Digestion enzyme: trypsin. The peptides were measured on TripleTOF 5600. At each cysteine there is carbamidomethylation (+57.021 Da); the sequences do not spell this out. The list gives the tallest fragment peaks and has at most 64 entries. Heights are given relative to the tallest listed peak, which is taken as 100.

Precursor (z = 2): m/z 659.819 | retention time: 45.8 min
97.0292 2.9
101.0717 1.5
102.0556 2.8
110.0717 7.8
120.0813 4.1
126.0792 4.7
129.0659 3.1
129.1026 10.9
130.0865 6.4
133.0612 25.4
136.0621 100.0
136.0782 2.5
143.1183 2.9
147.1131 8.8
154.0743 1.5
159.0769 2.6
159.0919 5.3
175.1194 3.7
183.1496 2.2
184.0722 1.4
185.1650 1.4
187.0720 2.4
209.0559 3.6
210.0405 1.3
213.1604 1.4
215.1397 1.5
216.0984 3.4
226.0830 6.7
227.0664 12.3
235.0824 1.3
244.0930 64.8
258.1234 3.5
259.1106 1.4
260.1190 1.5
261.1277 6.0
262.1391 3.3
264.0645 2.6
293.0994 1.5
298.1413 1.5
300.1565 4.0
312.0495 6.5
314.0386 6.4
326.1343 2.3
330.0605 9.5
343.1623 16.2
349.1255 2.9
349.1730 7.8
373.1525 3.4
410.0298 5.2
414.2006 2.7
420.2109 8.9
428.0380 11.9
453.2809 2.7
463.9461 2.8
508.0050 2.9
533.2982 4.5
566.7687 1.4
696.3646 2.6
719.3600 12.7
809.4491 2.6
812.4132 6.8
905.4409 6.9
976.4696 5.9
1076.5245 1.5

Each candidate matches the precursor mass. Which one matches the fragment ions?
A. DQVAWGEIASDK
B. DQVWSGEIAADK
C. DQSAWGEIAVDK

DQVAWGEIASDK, listed as A. b and y ion matches: 11 for A, 5 for B and 3 for C.

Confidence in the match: 0.99
Interpreted peaks:
- Imm-Q, 101.0717
- Imm-E, 102.0556
- y1-H2O, 129.1026
- y1-NH3, 130.0865
- y1, 147.1131
- Imm-W, 159.0919
- a2, 216.0984
- b2-H2O, 226.0830
- b2-NH3, 227.0664
- b2, 244.0930
- y2, 262.1391
- internal-GEI, 300.1565
- b3-NH3, 326.1343
- b3, 343.1623
- y3, 349.1730
- internal-WGE, 373.1525
- b4, 414.2006
- y4, 420.2109
- y5, 533.2982
- y7, 719.3600
- y8, 905.4409
- y9, 976.4696